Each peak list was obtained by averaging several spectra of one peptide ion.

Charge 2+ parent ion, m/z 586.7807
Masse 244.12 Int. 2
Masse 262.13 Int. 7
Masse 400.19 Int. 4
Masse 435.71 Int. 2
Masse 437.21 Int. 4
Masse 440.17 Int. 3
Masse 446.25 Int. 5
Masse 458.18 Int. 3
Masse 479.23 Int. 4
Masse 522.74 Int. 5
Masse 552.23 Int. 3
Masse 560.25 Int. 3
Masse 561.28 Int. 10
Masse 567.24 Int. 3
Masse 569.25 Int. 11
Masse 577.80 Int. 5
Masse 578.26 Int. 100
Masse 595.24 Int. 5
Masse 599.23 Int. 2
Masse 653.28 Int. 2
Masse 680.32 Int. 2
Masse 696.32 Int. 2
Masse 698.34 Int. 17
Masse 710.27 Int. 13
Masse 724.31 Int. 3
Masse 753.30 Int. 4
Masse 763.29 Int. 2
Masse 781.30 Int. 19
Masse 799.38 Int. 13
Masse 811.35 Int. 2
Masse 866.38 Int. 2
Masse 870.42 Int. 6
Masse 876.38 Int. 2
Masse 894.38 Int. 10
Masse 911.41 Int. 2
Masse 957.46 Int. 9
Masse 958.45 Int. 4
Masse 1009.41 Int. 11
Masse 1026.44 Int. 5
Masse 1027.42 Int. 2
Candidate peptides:
  QSSATHDAIDK | 0.99
Modifications: none | Molecular formula: C47H77N15O20 | Calculated monoisotopic mass: 1171.5469 Da | Share of listed intensity explained: 84%
Ion assignments: y2-H2O+ (244.12); y2+ (262.13); y7++ (400.19); y8++ (435.71); int. HDAI (437.21); y4+ (446.25); b5-NH3+ (458.18); y9++ (479.23); y10++ (522.74); y5+ (561.28); p-NH3++ (578.26); b6-NH3+ (595.24); y6-H2O+ (680.32); y6+ (698.34); b7-NH3+ (710.27); b8-NH3+ (781.30); y7+ (799.38); y8+ (870.42); b9-NH3+ (894.38); b9+ (911.41); y9+ (957.46); y9+ isotope (958.45); b10-NH3+ (1009.41); b10+ (1026.44)

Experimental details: Sample species: Zea mays. Tandem mass spectra were obtained by CID.